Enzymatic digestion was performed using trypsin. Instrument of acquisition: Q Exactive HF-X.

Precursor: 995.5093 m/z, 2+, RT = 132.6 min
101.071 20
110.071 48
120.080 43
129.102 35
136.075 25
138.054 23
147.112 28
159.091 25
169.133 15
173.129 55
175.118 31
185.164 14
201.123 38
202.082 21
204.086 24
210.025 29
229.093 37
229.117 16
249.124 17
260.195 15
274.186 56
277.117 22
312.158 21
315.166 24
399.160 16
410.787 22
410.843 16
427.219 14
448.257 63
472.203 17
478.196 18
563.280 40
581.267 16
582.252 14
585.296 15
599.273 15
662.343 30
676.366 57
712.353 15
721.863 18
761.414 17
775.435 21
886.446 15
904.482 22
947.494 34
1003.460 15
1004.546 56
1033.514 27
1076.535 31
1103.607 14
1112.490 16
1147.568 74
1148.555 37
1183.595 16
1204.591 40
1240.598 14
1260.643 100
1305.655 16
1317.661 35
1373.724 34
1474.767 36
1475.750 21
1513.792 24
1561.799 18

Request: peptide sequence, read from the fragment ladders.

The precursor ion at m/z 995.5093 carries charge 2+, so its neutral mass is 1989.004 Da.

The y series goes from the C-terminus, and its starting value is water plus a proton (19.018):
y1 147.112: +128.094 = K
y2 260.195: +113.083 = L/I
y4 448.257: +188.062 = maybe G + M, or S + T; order not shown
y5 563.280: +115.023 = D
y6 676.366: +113.086 = L/I
y7 775.435: +99.069 = V
y8 904.482: +129.047 = E
y9 1033.514: +129.032 = E
y10 1147.568: +114.054 = N
y11 1260.643: +113.075 = L/I
y12 1373.724: +113.081 = L/I
y13 1474.767: +101.043 = T
y14 1561.799: +87.032 = S
Interval from the last y ion to the full peptide (MH+): 428.21 = a gap of unknown composition

b ions read from the N-terminal end; the starting point is a proton (1.007):
b2 201.123: +200.116 = maybe L/I + S, or T + V; order not shown
b3 315.166: +114.043 = N

Joining the ladders at b 315.166 and y 1561.799: 114.05 = N

From these steps alone: [200.116 Da]NNSTLLNEEVLD[188.062 Da]LK. I and L are not distinguished.

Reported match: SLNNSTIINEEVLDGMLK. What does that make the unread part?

SL accounts for the 200.116 gap (calc. 200.116).
GM accounts for the 188.062 gap (calc. 188.062).
The whole peptide comes to 1989.009 Da, against 1989.004 measured.

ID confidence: 0.99
Marked peaks: 129.102 -> y1-H2O, 147.112 -> y1, 173.129 -> a2, 201.123 -> b2, 260.195 -> y2, 315.166 -> b3, 448.257 -> y4, 472.203 -> int. NEEV, 563.280 -> y5, 599.273 -> b6-H2O, 676.366 -> y6, 712.353 -> b7-H2O, 775.435 -> y7, 886.446 -> y16-H2O²⁺, 904.482 -> y8, 1033.514 -> y9, 1147.568 -> y10, 1260.643 -> y11, 1373.724 -> y12, 1474.767 -> y13, 1561.799 -> y14